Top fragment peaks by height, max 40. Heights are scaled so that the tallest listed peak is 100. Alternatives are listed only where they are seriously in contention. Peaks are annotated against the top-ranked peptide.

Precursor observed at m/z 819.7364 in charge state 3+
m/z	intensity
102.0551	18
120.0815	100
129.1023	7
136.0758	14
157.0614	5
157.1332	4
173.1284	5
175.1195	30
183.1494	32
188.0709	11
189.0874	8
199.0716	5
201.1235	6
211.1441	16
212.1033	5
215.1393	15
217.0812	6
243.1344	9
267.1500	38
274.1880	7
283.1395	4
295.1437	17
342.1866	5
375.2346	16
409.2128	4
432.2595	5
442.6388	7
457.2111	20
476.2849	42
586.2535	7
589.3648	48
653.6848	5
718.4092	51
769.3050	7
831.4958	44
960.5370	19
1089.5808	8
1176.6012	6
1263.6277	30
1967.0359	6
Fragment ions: {"175.1195": "y1", "274.1880": "y2", "375.2346": "y3", "476.2849": "y4", "589.3648": "y5", "718.4092": "y6", "831.4958": "y7", "960.5370": "y8", "1089.5808": "y9", "1176.6012": "y10", "1263.6277": "y11", "295.1437": "b2", "267.1500": "a2", "173.1284": "SL-28 internal", "183.1494": "PI-28 internal", "189.0874": "SE-28 internal", "199.0716": "SE-18 internal", "201.1235": "SL internal", "211.1441": "PI internal", "215.1393": "LT internal", "217.0812": "SE internal", "243.1344": "EL internal", "342.1866": "PIM internal", "457.2111": "PIMD internal", "586.2535": "PIMDE internal", "102.0551": "immonium E", "120.0815": "immonium F"}
Likeliest peptide: FFPIMDENSLSSEELELTTVR - 99%
Calculated monoisotopic mass: 2456.1781 Da; Intensity explained: 88%; Bonds covered: 12 of 20; Source protein: Hsp70 family protein (FUT82_10925, A0A0B7GT10); Residues: 14-34; Measured neutral mass: 2456.187 Da; Residues the ladder does not order: P3-L10

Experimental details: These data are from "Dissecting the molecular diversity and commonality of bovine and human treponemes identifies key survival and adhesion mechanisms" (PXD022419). Experimental condition: material: cell pellet. Enzyme used for proteolysis: trypsin. Acquired on Q Exactive.